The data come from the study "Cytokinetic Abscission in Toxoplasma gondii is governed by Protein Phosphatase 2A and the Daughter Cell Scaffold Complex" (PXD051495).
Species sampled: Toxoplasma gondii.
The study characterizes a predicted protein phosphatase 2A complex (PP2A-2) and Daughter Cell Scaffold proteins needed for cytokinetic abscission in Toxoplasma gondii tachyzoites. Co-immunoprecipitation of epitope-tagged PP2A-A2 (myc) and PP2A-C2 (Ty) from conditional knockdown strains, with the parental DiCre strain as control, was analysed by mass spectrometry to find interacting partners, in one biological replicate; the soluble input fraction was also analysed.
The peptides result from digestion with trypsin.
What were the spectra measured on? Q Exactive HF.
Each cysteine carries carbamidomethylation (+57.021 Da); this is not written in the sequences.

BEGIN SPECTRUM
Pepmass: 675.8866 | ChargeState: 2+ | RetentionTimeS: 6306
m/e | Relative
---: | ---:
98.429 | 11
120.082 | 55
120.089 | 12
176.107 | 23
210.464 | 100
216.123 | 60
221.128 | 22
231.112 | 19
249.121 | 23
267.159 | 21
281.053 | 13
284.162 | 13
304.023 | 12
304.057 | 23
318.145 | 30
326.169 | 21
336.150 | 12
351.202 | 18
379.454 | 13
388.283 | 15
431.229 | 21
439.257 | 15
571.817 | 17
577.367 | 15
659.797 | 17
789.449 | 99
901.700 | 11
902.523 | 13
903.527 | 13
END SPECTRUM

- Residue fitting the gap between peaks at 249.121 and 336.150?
  The residue mass of serine (S) is 87.032, which matches the gap of 87.029.

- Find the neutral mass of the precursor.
  1349.759 Da. Working: subtract the proton mass 1.00728 from the m/z, then multiply by 2.

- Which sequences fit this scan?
  FTSLIPDLLFGK
Certainty: firm

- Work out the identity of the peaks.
  120.082 imm F, 221.128 a2, 231.112 b2-18, 249.121 b2, 318.145 b3-18, 326.169 int IPD, 336.150 b3, 351.202 y3, 431.229 b4-18, 577.367 y5, 789.449 y7, 902.523 y8, 903.527 y8 M+1

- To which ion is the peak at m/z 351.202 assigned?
  The ion at m/z 351.202 is y3, corresponding to the last 3 residues (FGK), charge 1+.

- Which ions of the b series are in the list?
  b2 and b3.

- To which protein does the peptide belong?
  AMP-binding enzyme domain-containing protein (TGME49_247760, S8G9K1), residues 496 to 507.

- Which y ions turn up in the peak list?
  y3, y5, y7 and y8.